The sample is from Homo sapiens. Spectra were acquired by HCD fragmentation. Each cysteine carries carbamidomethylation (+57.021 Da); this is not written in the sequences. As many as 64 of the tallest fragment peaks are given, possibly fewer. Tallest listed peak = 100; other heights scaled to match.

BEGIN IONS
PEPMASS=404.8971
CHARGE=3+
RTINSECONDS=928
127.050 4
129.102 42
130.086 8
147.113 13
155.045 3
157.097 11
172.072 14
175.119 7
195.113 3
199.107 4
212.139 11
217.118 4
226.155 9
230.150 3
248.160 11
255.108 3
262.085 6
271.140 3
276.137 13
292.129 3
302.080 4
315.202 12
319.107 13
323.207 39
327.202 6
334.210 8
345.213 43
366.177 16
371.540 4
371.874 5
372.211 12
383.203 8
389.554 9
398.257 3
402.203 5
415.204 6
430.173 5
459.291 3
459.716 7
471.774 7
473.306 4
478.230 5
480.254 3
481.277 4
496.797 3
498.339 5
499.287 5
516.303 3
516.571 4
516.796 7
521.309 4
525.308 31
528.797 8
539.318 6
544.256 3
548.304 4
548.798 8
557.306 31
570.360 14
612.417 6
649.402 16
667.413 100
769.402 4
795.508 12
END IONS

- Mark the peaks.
  667.413 (y(6)), 345.213 (y(3)), 129.102 (a(2)), 323.207 (internal KPP), 525.308 (y(10)-CH4SO++), 557.306 (y(10)++), 649.402 (y(6)-H2O), 172.072 (internal GN), 570.360 (y(5)), 147.113 (y(1)), 319.107 (internal GNM(+15.99)), 276.137 (internal M(+15.99)K), 795.508 (y(7)), 157.097 (b(2)), 248.160 (y(2)), 226.155 (internal KP), 130.086 (y(1)-NH3), 548.798 (y(10)-NH3++), 334.210 (y(6)++), 528.797 (y(9)++), 471.774 (y(8)++), 327.202 (y(3)-H2O), 262.085 (internal NM(+15.99)), 371.874 (y(10)+++), 199.107 (internal PT), 473.306 (y(4)), 521.309 (internal PPKPT), 548.304 (y(10)-H2O++), 195.113 (internal PP), 496.797 (y(9)-CH4SO++), 398.257 (y(7)++), 230.150 (y(2)-H2O), 271.140 (b(3))

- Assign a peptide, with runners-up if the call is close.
  * VGNM(+15.99)KPPKPTK (99%)